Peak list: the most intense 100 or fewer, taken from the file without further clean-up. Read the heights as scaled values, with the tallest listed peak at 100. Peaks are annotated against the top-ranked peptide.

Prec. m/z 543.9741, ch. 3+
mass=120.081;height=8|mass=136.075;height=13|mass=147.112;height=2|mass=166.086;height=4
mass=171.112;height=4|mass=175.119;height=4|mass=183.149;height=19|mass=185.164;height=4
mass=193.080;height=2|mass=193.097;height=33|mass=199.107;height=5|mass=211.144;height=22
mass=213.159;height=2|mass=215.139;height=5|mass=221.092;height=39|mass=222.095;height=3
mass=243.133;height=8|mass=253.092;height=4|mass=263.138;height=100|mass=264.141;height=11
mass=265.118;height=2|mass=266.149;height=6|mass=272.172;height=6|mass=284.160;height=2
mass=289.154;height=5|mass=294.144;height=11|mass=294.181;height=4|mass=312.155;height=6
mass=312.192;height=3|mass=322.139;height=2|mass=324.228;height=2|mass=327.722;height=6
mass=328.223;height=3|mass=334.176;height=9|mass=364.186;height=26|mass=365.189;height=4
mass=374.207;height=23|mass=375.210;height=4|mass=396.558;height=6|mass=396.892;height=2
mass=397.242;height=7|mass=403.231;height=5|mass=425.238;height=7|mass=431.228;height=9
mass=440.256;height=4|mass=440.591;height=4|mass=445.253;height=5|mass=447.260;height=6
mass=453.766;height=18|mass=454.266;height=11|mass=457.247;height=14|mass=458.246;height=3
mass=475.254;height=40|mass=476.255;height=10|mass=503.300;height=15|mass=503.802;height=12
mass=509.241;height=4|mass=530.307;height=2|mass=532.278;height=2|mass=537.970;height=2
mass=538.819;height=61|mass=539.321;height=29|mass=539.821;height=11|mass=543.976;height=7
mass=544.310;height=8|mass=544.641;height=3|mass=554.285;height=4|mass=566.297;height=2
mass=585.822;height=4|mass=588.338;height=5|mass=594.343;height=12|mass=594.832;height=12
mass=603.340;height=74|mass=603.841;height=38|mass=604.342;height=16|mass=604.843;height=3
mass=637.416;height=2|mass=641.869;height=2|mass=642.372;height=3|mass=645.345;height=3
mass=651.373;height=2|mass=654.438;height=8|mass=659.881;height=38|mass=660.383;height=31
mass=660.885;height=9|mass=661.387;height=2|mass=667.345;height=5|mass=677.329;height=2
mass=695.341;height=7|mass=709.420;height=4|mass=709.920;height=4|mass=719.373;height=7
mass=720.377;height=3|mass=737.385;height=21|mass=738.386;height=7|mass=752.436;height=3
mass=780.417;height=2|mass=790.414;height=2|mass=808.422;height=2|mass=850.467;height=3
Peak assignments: {"175.119": "y1", "272.172": "y2", "654.438": "y5", "327.722": "y5++", "453.766": "y7++", "503.300": "y8++", "538.819": "y9++", "603.340": "y10++", "659.881": "y11++", "440.256": "y11+++", "709.420": "y12++", "312.155": "b3", "425.238": "b4", "554.285": "b5", "431.228": "b8++", "637.416": "y5-NH3", "752.436": "y6-NH3", "445.253": "y7-NH3++", "530.307": "y9-NH3++", "594.832": "y10-NH3++", "651.373": "y11-NH3++", "294.144": "b3-H2O", "284.160": "a3", "397.242": "a4", "537.970": "prec-H2O+++", "543.976": "prec+++", "328.223": "y5++ iso1", "440.591": "y11+++ iso1", "454.266": "y7++ iso1", "503.802": "y8++ iso1", "539.321": "y9++ iso1", "539.821": "y9++ iso2", "544.310": "prec+++ iso1", "544.641": "prec+++ iso2", "603.841": "y10++ iso1", "604.342": "y10++ iso2", "604.843": "y10++ iso3", "660.383": "y11++ iso1", "660.885": "y11++ iso2", "661.387": "y11++ iso3", "709.920": "y12++ iso1"}
ID: (-17.03)-QTVLEAVHDLLRPR
Chance of being right: 99%
Calculated monoisotopic mass: 1628.8998 Da
Precursor error: +0.4 ppm
Source protein: Beta-parvin (PARVB, Q9HBI1)
Protein's organism: Homo sapiens
Order not fixed by the main ion series: Q1-T2, L10-R12

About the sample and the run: The sample comes from Homo sapiens. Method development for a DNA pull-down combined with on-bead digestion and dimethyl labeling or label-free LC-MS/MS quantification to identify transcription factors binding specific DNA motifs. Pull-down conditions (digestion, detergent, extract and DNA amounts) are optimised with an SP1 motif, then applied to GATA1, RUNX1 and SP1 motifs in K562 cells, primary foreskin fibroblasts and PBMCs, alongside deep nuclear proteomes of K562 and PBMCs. Recorded for this sample: material: peripheral blood mononuclear cell nuclear extract; treatment: none (nuclear proteome); extract: nuclear extract, FASP digest; method: label-free, SAX fractionation; fraction: SAX pH 6. Fragmentation: HCD.